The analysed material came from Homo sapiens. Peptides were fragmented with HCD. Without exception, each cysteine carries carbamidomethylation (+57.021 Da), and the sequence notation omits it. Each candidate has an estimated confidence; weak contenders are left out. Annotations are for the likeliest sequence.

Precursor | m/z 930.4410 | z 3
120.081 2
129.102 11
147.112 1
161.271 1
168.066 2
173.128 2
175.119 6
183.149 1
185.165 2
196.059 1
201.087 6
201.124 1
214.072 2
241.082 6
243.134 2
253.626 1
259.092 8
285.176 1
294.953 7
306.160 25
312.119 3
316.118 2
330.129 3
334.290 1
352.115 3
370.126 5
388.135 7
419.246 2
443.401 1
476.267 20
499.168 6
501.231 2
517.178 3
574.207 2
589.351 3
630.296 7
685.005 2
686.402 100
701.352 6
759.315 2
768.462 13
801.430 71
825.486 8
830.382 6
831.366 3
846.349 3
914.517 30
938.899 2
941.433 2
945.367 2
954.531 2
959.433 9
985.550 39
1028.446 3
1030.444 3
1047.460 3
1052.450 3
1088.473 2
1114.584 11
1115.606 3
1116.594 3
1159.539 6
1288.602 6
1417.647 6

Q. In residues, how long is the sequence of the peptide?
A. 25 residues long.

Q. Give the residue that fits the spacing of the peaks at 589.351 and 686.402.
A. Spacing 97.051 -> proline (P), residue mass 97.053.

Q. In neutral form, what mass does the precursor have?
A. The value is 2788.301 Da, the product of (m/z − 1.00728) and 3.

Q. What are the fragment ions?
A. 175.119 = y1 +R, 306.160 = y2 +M, 419.246 = y3 +I, 476.267 = y4 +G, 589.351 = y5 +L, 686.402 = y6 +P, 801.430 = y7 +D, 914.517 = y8 +L, 985.550 = y9 +A, 1114.584 = y10 +E, 830.382 = b8, 959.433 = b9 +E, 1088.473 = b10 +E, 1288.602 = b12 +SL, 1417.647 = b13 +E, 1052.450 = b19^2, 941.433 = b9-H2O, 173.128 = internal SL-CO, 201.087 = internal AE, 201.124 = internal SL, 241.082 = internal EE-H2O, 243.134 = internal LE, 259.092 = internal EE, 312.119 = internal AEE-H2O, 330.129 = internal AEE, 370.126 = internal EEE-H2O, 388.135 = internal EEE, 517.178 = internal EEEE

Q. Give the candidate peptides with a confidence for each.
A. Q[+0.9840]SLKGEDAEESLEEEEALDPLGIMR, 0.99

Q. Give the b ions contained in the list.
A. b8, b9, b10, b12, b13 and b19.

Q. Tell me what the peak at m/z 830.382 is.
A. Peak at m/z 830.382, assigned b8: the first 8 residues (QSLKGEDA), charge 1+.